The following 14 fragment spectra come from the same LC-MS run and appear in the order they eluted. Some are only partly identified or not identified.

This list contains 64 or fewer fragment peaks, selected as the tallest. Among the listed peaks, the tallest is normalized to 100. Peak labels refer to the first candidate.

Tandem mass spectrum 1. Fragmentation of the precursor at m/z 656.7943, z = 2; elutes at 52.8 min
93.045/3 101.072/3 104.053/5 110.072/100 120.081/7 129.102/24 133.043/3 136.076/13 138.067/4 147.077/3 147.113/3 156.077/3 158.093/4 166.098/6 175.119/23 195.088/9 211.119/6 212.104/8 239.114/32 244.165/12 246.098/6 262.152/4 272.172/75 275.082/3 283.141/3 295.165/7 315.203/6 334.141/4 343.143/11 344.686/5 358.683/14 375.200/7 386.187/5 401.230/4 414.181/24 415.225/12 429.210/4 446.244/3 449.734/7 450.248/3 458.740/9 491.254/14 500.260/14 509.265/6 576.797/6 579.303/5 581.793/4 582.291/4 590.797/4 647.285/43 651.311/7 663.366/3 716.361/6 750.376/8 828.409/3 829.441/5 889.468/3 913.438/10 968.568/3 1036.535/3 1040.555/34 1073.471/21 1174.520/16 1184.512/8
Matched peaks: 175.119 = y1 | 375.200 = y3 | 651.311 = y5 | 750.376 = y6 | 913.438 = y7 | 1073.471 = y8 | 1174.520 = y9 | 239.114 = b2 | 158.093 = y1-NH3 | 211.119 = a2 | 647.285 = precursor-H2O^2+ | 110.072 = imm(H) | 120.081 = imm(F) | 133.043 = imm(C(cam)) | 136.076 = imm(Y)
Interpretation: HTC(+57.02)YVFEAER as its M+1 isotope
Probability correct: 99%
Intensity explained: 42% | Bond coverage: 7 of 9 | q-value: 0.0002 | Protein match: PID domain-containing protein (NEMVEDRAFT_v1g80887, A7RG70) | Precursor neutral mass: 1311.574 Da (M+1 peak) | Order not fixed by the main ion series: F6-E7, A8-E9

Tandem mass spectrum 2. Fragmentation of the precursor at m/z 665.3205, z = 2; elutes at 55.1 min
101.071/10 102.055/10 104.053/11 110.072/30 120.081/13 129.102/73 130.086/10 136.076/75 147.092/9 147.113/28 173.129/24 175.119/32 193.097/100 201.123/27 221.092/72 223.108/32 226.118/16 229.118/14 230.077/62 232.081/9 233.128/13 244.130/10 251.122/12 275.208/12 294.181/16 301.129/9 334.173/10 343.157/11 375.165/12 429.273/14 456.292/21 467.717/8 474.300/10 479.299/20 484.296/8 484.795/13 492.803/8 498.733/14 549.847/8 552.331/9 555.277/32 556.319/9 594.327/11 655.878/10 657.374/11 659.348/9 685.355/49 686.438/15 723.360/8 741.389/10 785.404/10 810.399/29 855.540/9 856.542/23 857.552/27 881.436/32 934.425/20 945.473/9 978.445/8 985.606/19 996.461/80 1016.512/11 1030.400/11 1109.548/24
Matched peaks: no assignments
Interpretation: no peptide assigned
Precursor neutral mass: 1328.626 Da

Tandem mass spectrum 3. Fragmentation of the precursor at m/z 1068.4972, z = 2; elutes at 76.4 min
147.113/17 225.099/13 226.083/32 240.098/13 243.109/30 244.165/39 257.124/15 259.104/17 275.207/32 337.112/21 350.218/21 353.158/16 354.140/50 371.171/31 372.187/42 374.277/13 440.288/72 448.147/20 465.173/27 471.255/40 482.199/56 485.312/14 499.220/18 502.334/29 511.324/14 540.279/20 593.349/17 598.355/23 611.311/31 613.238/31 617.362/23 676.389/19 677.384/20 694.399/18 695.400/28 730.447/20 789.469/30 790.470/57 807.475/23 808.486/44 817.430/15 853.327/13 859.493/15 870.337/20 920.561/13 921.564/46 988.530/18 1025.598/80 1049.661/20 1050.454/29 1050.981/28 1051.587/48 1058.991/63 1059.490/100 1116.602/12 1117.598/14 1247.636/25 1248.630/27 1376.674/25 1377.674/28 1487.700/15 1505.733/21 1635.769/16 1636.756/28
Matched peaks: 147.113 = y1 | 275.207 = y2 | 374.277 = y3 | 502.334 = y4 | 617.362 = y5 | 730.447 = y6 | 859.493 = y7 | 988.530 = y8 | 1116.602 = y9 | 1247.636 = y10 | 1376.674 = y11 | 1635.769 = y13 | 243.109 = b2 | 371.171 = b3 | 499.220 = b4 | 485.312 = y4-NH3 | 1487.700 = y12-NH3 | 225.099 = b2-H2O | 226.083 = b2-NH3 | 353.158 = b3-H2O | 354.140 = b3-NH3 | 482.199 = b4-NH3 | 613.238 = b5-NH3 | 870.337 = b7-NH3 | 1058.991 = precursor-NH3^2+ | 471.255 = internal-DQVK | 1059.490 = precursor-NH3^2+ isotope | 1117.598 = y9 isotope | 1248.630 = y10 isotope | 1377.674 = y11 isotope
Interpretation: QNQQMQEMQEELDQVKK as its M+2 isotope
Probability correct: 55%
Other possibilities: QNQQMQ(+0.98)EMQEELDQVKK as its M+1 isotope, 40%
Deamidation and a 13C precursor both add about 1 Da.
Protein match: Myosin motor domain-containing protein (NEMVEDRAFT_v1g60683, A7RUF8) | Precursor neutral mass: 2134.980 Da (M+2 peak)

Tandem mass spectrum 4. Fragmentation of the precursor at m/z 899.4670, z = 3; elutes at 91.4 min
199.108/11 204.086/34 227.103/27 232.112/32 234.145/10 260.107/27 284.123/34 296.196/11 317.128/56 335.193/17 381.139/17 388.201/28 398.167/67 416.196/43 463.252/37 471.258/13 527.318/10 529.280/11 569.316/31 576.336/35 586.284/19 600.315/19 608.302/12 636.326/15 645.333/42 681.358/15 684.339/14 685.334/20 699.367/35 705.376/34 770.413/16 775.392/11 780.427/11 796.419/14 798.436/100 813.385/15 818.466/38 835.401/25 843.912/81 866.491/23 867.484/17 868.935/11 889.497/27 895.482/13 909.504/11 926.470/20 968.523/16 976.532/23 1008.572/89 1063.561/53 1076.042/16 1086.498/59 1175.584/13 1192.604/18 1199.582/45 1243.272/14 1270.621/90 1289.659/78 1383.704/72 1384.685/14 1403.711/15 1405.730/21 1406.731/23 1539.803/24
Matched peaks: 234.145 = y2 | 335.193 = y3 | 463.252 = y5 | 576.336 = y6 | 705.376 = y7 | 818.466 = y8 | 889.497 = y9 | 976.532 = y10 | 1063.561 = y11 | 1192.604 = y12 | 1289.659 = y13 | 645.333 = y13^2+ | 1403.711 = y14 | 843.912 = y17^2+ | 586.284 = b6 | 699.367 = b7 | 798.436 = b8 | 895.482 = b9 | 1008.572 = b10 | 1405.730 = b14 | 1175.584 = y12-NH3 | 636.326 = y13-H2O^2+ | 835.401 = y17-NH3^2+ | 681.358 = b7-H2O | 780.427 = b8-H2O | 199.108 = internal-PE-CO | 227.103 = internal-PE | 284.123 = internal-PGE | 398.167 = internal-PGEN | 608.302 = internal-PLPGEN | 1406.731 = b14 isotope
Interpretation: AAEEGKLVPLPGENPESSALELGATSK as its M+2 isotope
Probability correct: 99%
Intensity explained: 55% | Bond coverage: 17 of 26 | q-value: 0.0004 | Protein match: Talin (NEMVEDRAFT_v1g159935, A7RL15) | Precursor neutral mass: 2695.379 Da (M+2 peak) | Order not fixed by the main ion series: A1-K6, P11-E13, G23-A24, S26-K27

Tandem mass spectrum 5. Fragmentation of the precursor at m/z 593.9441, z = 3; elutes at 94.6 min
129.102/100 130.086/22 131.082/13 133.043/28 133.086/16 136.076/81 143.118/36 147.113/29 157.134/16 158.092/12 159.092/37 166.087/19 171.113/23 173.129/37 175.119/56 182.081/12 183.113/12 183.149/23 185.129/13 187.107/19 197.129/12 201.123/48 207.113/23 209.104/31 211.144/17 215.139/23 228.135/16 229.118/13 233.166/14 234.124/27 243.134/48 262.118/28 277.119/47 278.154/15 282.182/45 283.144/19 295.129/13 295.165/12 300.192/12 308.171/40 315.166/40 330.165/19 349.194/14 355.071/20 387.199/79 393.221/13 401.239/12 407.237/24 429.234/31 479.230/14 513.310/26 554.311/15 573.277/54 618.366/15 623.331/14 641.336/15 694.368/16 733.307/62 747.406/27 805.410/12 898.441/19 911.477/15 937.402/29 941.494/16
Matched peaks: 175.119 = y1 | 387.199 = y3 | 573.277 = y4 | 733.307 = y5 | 937.402 = y7 | 209.104 = b2 | 308.171 = b3 | 407.237 = b4 | 554.311 = b5 | 641.336 = b6 | 898.441 = b9 | 158.092 = y1-NH3 | 623.331 = b6-H2O | 694.368 = b7-H2O | 133.043 = imm(C(cam)) | 159.092 = imm(W)
Interpretation: AHVVFSAEGFC(+57.02)WPDR as its M+2 isotope
Probability correct: 99%
Intensity explained: 31% | Bond coverage: 11 of 14 | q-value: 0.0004 | Protein match: Fe2OG dioxygenase domain-containing protein (NEMVEDRAFT_v1g234891, A7S477) | Precursor neutral mass: 1778.810 Da (M+2 peak) | Order not fixed by the main ion series: A1-H2, A7-E8, P13-D14

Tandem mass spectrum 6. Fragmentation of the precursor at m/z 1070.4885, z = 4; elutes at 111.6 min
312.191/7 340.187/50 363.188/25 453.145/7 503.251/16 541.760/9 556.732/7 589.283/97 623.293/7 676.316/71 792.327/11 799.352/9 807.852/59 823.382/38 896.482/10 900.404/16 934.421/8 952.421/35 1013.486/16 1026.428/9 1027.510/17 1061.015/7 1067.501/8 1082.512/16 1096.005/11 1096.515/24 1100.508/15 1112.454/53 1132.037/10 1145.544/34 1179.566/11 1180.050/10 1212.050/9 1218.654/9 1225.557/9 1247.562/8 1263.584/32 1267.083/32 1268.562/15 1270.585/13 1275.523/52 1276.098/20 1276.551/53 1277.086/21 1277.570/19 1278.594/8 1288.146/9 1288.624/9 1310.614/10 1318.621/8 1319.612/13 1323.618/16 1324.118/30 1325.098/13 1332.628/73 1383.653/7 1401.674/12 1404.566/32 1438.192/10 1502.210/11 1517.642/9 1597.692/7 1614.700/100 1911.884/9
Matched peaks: 363.188 = y3 | 589.283 = y5 | 676.316 = y6 | 823.382 = y7 | 952.421 = y8 | 1112.454 = y9 | 556.732 = y9^2+ | 1275.523 = y10 | 1404.566 = y11 | 1517.642 = y12 | 1614.700 = y13 | 807.852 = y13^2+ | 900.404 = b9 | 1013.486 = b10 | 1100.508 = b11 | 1263.584 = b12 | 1067.501 = b19^2+ | 1096.005 = b20^2+ | 1145.544 = b21^2+ | 1225.557 = b22^2+ | 1276.098 = b23^2+ | 1332.628 = b24^2+ | 1502.210 = b27^2+ | 934.421 = y8-H2O | 1082.512 = b11-H2O | 541.760 = b11-H2O^2+ | 623.293 = b12-H2O^2+ | 1267.083 = b23-H2O^2+ | 1323.618 = b24-H2O^2+ | 1324.118 = b24-NH3^2+ | 312.191 = internal-PLT | 340.187 = internal-PLE | 453.145 = internal-EYC(+57.02) | 503.251 = internal-PLEY | 792.327 = internal-PLEYC(+57.02)E | 1096.515 = b20^2+ isotope
Interpretation: GIAGDKDENISYPLTVHYC(+57.02)GVC(+57.02)TLPLEYC(+57.02)EFSPESEK as its M+1 isotope
Probability correct: 99%
Intensity explained: 75% | Bond coverage: 19 of 36 | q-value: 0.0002 | Protein match: Density-regulated protein (NEMVEDRAFT_v1g185620, A7S4N9) | Precursor neutral mass: 4277.925 Da (M+1 peak) | Order not fixed by the main ion series: G1-N9, P13-C19, P33-E34, S35-K37

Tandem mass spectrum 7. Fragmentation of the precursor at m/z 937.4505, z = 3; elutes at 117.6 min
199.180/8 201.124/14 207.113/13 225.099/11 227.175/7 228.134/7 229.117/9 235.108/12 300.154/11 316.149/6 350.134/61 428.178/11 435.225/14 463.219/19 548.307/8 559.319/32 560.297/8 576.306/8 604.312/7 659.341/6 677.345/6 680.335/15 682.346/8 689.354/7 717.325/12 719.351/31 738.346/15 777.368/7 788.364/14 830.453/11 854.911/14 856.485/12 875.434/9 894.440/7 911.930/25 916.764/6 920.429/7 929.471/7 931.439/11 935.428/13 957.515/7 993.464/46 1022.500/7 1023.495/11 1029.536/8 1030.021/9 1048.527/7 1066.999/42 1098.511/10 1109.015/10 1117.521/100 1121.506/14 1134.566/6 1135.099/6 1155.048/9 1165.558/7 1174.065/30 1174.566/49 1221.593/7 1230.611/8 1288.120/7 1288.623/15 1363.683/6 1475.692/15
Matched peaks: 559.319 = y5 | 830.453 = y7 | 604.312 = y10^2+ | 719.351 = y12^2+ | 854.911 = y15^2+ | 911.930 = y16^2+ | 993.464 = y17^2+ | 1066.999 = y18^2+ | 1117.521 = y19^2+ | 1174.065 = y20^2+ | 1230.611 = y21^2+ | 1288.120 = y22^2+ | 235.108 = b2 | 350.134 = b3 | 463.219 = b4 | 576.306 = b5 | 677.345 = b6 | 228.134 = y4-NH3^2+ | 1109.015 = y19-NH3^2+ | 1165.558 = y20-NH3^2+ | 1221.593 = y21-H2O^2+ | 659.341 = b6-H2O | 207.113 = a2 | 435.225 = a4 | 548.307 = a5 | 931.439 = precursor-NH3^3+ | 199.180 = internal-LL-CO | 201.124 = internal-IS | 227.175 = internal-LL | 229.117 = internal-DL | 300.154 = internal-ADL | 316.149 = internal-VDT | 1174.566 = y20^2+ isotope | 1288.623 = y22^2+ isotope
Interpretation: YADLLTFYNGVDTEVYDRDSPISR as its M+1 isotope
Probability correct: 99%
Intensity explained: 70% | Bond coverage: 12 of 23 | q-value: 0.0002 | Protein match: ZP domain-containing protein (NEMVEDRAFT_v1g204836, A7S0C9) | Precursor neutral mass: 2809.330 Da (M+1 peak) | Order not fixed by the main ion series: Y1-A2, G10-D12, T13-E14, V15-D17, R18-D19, S20-R24

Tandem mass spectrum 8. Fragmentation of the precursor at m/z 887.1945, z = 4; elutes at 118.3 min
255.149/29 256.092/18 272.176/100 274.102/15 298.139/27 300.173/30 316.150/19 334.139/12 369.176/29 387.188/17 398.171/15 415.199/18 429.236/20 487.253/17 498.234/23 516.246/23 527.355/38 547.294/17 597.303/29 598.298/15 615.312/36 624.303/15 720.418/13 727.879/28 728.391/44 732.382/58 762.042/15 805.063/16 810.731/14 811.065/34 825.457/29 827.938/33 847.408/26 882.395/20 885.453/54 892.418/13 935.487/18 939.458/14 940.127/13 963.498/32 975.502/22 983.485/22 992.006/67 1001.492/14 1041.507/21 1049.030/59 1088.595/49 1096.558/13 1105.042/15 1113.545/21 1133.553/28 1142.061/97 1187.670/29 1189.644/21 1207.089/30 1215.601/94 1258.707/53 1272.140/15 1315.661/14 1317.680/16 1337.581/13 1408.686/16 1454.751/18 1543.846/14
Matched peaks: 732.382 = y6 | 847.408 = y7 | 975.502 = y8 | 1088.595 = y9 | 1189.644 = y10 | 1317.680 = y11 | 1454.751 = y12 | 727.879 = y12^2+ | 827.938 = y14^2+ | 885.453 = y15^2+ | 963.498 = y17^2+ | 992.006 = y18^2+ | 1049.030 = y19^2+ | 1113.545 = y20^2+ | 1142.061 = y21^2+ | 1215.601 = y22^2+ | 810.731 = y22^3+ | 1272.140 = y23^2+ | 1315.661 = y24^2+ | 1408.686 = y26^2+ | 939.458 = y26^3+ | 300.173 = b2 | 415.199 = b3 | 516.246 = b4 | 615.312 = b5 | 728.391 = b6 | 1001.492 = b9 | 1133.553 = y21-NH3^2+ | 1207.089 = y22-NH3^2+ | 498.234 = b4-H2O | 597.303 = b5-H2O | 983.485 = b9-H2O | 1096.558 = b10-H2O | 1105.042 = b21-H2O^2+ | 272.176 = a2 | 256.092 = internal-GES-H2O | 274.102 = internal-GES | 298.139 = internal-DTV-H2O | 316.150 = internal-DTV | 334.139 = internal-FGE | 387.188 = internal-LGES | 429.236 = internal-IDTV | 811.065 = y22^3+ isotope
Interpretation: WIDTVLGESIFGENGGVDTVHQTLKDGQVLC(+57.02)R as its M+2 isotope
Probability correct: 99%
Intensity explained: 75% | Bond coverage: 22 of 31 | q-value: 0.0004 | Protein match: Calponin-homology (CH) domain-containing protein (NEMVEDRAFT_v1g88915, A7RPB8) | Precursor neutral mass: 3544.749 Da (M+2 peak) | Order not fixed by the main ion series: W1-I2, G7-E8, G16-V17, T19-V20, G27-R32

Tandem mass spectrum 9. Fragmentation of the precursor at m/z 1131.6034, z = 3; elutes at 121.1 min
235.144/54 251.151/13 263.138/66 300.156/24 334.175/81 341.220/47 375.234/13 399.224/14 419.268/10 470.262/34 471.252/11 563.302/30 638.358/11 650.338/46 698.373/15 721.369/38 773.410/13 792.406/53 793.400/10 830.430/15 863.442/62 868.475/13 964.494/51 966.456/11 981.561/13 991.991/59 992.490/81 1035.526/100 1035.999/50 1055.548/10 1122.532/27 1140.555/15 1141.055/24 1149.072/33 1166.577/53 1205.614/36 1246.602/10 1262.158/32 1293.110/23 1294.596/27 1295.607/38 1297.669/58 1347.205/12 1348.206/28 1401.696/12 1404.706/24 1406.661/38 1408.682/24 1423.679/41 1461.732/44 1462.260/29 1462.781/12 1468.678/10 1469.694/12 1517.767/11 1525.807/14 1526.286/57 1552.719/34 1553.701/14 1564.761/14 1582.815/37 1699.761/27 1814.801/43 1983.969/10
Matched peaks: 375.234 = y3 | 773.410 = y7 | 830.430 = y8 | 1408.682 = y13 | 991.991 = y18^2+ | 1035.526 = y19^2+ | 1149.072 = y21^2+ | 1205.614 = y22^2+ | 1262.158 = y23^2+ | 1297.669 = y24^2+ | 1347.205 = y25^2+ | 1404.706 = y26^2+ | 1525.807 = y28^2+ | 341.220 = b3 | 470.262 = b4 | 698.373 = b6 | 868.475 = b8 | 981.561 = b9 | 1140.555 = y21-NH3^2+ | 399.224 = internal-LDVA | 992.490 = y18^2+ isotope | 1141.055 = y21-NH3^2+ isotope
Interpretation: NLIELDVALIQVSPPDKHGFC(+57.02)TLGPSVDVTR as its M+2 isotope
Probability correct: 90%
Intensity explained: 35% | Bond coverage: 14 of 30 | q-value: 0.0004 | Protein match: Uncharacterized protein (NEMVEDRAFT_v1g237598, A7SYK6) | Precursor neutral mass: 3391.788 Da (M+2 peak) | Order not fixed by the main ion series: N1-I3, Q11-V12, P14-H18, G19-L23, P25-D28, V29-R31

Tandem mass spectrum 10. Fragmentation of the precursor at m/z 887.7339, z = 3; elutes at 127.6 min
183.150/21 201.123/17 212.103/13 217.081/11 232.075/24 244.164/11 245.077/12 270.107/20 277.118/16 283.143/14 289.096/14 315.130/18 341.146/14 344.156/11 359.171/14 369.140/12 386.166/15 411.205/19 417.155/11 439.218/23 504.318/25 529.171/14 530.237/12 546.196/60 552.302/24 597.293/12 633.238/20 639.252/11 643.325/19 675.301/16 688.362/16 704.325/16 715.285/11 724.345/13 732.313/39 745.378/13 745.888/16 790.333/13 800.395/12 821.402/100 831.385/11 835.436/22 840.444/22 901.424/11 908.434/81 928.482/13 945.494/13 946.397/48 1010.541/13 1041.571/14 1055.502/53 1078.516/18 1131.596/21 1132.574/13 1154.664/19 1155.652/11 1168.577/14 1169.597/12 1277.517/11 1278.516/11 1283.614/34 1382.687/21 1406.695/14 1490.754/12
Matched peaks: 439.218 = y3 | 552.302 = y4 | 724.345 = y6 | 821.402 = y7 | 411.205 = y7^2+ | 908.434 = y8 | 1055.502 = y9 | 1168.577 = y10 | 1283.614 = y11 | 1382.687 = y12 | 232.075 = b2 | 417.155 = b4 | 546.196 = b5 | 529.171 = b5-NH3 | 270.107 = internal-PGD | 289.096 = internal-C(+57.02)Q | 315.130 = internal-QGE | 359.171 = internal-PFN | 675.301 = internal-PGDLYE | 732.313 = internal-PFNC(+57.02)NV
Interpretation: AC(+57.02)QGEPFNC(+57.02)NVVDLFSPGDLYEK as its M+2 isotope
Probability correct: 99%
Intensity explained: 48% | Bond coverage: 12 of 22 | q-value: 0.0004 | Protein match: Calponin-homology (CH) domain-containing protein (NEMVEDRAFT_v1g239764, A7RPE5) | Precursor neutral mass: 2660.180 Da (M+2 peak) | Order not fixed by the main ion series: A1-C2, Q3-G4, P6-V11, G18-D19, Y21-K23

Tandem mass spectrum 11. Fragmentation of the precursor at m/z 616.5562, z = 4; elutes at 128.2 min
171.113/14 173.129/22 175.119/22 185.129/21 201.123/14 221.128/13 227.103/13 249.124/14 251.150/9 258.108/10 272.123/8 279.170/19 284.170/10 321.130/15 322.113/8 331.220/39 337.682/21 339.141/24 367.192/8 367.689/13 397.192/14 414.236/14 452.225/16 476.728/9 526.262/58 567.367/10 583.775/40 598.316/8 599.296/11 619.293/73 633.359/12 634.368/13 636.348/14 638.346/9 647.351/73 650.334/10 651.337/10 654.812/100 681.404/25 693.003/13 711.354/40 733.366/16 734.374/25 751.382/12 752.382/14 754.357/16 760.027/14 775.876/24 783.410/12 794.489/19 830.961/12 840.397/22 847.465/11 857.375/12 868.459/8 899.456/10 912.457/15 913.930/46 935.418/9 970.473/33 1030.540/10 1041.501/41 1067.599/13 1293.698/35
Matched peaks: 175.119 = y1 | 331.220 = y2 | 337.682 = y5^2+ | 476.728 = y7^2+ | 526.262 = y8^2+ | 583.775 = y9^2+ | 619.293 = y10^2+ | 654.812 = y11^2+ | 711.354 = y12^2+ | 775.876 = y13^2+ | 840.397 = y14^2+ | 913.930 = y15^2+ | 970.473 = y16^2+ | 693.003 = y17^3+ | 760.027 = y19^3+ | 185.129 = b2 | 636.348 = b6 | 783.410 = b7 | 912.457 = b8 | 1041.501 = b9 | 935.418 = y7-NH3 | 173.129 = internal-LS-CO | 201.123 = internal-LS | 251.150 = internal-HL | 258.108 = internal-AAD | 321.130 = internal-SNH-H2O | 339.141 = internal-SNH | 452.225 = internal-LSNH
Interpretation: ALSNHLFEELAADVYDEVDRR as its M+1 isotope
Probability correct: 99%
Intensity explained: 59% | Bond coverage: 15 of 20 | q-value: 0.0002 | Protein match: Arf-GAP domain-containing protein (NEMVEDRAFT_v1g241184, A7RWJ1) | Precursor neutral mass: 2462.196 Da (M+1 peak) | Order not fixed by the main ion series: A1-L2, S3-N4, Y15-D16, E17-D19

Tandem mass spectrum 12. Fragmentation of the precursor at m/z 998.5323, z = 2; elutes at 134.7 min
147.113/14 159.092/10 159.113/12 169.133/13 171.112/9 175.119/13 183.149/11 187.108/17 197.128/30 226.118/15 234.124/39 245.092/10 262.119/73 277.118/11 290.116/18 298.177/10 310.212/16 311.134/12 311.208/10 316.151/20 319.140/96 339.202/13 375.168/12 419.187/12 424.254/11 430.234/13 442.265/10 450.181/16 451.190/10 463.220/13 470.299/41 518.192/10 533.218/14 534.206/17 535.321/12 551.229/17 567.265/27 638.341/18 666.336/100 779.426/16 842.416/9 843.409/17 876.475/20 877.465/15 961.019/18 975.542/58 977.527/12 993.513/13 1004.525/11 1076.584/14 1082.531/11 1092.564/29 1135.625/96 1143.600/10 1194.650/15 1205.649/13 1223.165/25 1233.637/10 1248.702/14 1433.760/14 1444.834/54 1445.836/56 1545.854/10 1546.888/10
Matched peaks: 147.113 = y1 | 535.321 = y4 | 1092.564 = y9 | 1205.649 = y10 | 1433.760 = y12 | 187.108 = b2 | 316.151 = b3 | 463.220 = b4 | 1004.525 = b9 | 159.113 = a2
Interpretation: SVEFVDLITNDQVFQIK as its M+1 isotope
Probability correct: 90%
Intensity explained: 11% | Bond coverage: 9 of 16 | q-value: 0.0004 | Protein match: MICOS complex subunit (NEMVEDRAFT_v1g210155, A7SCI9) | Precursor neutral mass: 1995.050 Da (M+1 peak) | Order not fixed by the main ion series: S1-V2, D6-L7, N10-V13, F14-I16

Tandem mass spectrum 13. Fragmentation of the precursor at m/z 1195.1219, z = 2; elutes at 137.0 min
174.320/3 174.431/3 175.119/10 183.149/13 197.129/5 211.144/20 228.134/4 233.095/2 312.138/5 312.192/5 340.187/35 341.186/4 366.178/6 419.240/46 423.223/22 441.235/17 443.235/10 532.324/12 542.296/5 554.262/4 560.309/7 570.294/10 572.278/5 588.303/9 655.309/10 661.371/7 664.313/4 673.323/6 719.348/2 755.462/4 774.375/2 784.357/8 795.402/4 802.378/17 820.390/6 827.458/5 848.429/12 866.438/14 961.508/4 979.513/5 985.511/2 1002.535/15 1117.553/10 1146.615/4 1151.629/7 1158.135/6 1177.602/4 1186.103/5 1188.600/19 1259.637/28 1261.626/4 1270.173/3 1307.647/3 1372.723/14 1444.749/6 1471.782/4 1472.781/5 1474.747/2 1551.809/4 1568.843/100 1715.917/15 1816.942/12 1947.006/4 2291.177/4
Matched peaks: 175.119 = y1 | 419.240 = y3 | 532.324 = y4 | 661.371 = y5 | 1002.535 = y8 | 1117.553 = y9 | 1188.600 = y10 | 1259.637 = y11 | 1372.723 = y12 | 1471.782 = y13 | 1568.843 = y14 | 1715.917 = y15 | 1816.942 = y16 | 233.095 = b2 | 443.235 = b4 | 572.278 = b5 | 673.323 = b6 | 820.390 = b7 | 985.511 = y8-NH3 | 1551.809 = y14-NH3 | 312.138 = b3-H2O | 554.262 = b5-H2O | 655.309 = b6-H2O | 802.378 = b7-H2O | 1186.103 = precursor-NH3^2+ | 183.149 = internal-PL-CO | 197.129 = internal-PV | 211.144 = internal-PL | 312.192 = internal-TPL | 340.187 = internal-PLE | 441.235 = internal-TPLE | 588.303 = internal-PLETF | 1472.781 = y13 isotope
Interpretation: MTPLETFPVLAADQNVEIPFR as its M+1 isotope
Probability correct: 99%
Intensity explained: 73% | Bond coverage: 15 of 20 | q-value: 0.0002 | Protein match: beta-N-acetylhexosaminidase (NEMVEDRAFT_v1g241973, A7S0E8) | Precursor neutral mass: 2388.229 Da (M+1 peak) | Order not fixed by the main ion series: M1-T2, P3-L4, Q14-V16, P19-F20

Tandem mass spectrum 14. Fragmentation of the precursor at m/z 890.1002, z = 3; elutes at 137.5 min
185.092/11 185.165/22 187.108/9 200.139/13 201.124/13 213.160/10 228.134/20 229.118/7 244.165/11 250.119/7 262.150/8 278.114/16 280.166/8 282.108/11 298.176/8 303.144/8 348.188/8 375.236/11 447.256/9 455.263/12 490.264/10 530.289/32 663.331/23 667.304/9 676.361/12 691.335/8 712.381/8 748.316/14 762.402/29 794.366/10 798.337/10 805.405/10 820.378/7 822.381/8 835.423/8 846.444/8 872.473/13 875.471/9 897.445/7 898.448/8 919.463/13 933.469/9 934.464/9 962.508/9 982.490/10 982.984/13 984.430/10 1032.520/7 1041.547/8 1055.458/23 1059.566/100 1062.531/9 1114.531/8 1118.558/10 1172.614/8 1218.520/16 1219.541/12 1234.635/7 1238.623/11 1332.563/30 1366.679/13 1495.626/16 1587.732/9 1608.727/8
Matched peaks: 348.188 = y3 | 447.256 = y4 | 663.331 = y6 | 762.402 = y7 | 875.471 = y8 | 962.508 = y9 | 1059.566 = y10 | 530.289 = y10^2+ | 667.304 = b6 | 798.337 = b7 | 984.430 = b8 | 1055.458 = b9 | 1218.520 = b10 | 1332.563 = b11 | 1495.626 = b12 | 748.316 = b12^2+ | 1608.727 = b13 | 1041.547 = y10-H2O | 187.108 = a2 | 185.092 = internal-PS | 185.165 = internal-IV-CO | 201.124 = internal-SL | 213.160 = internal-IV | 229.118 = internal-EV | 250.119 = internal-YN-CO | 278.114 = internal-YN | 280.166 = internal-LPS-H2O | 298.176 = internal-LPS
Interpretation: DVDSLHMWAYNYLPSIVSEVNSK as its M+1 isotope
Probability correct: 99%
Intensity explained: 57% | Bond coverage: 14 of 22 | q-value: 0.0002 | Protein match: DnaJ homolog subfamily C member 10 (NEMVEDRAFT_v1g163820, A7RXE0) | Precursor neutral mass: 2667.279 Da (M+1 peak) | Order not fixed by the main ion series: D1-H6, S18-E19, N21-K23

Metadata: The sample originates from Nematostella vectensis. Peptides were produced with trypsin as the protease. Mass spectrometer: Q Exactive. Fragmentation method: HCD.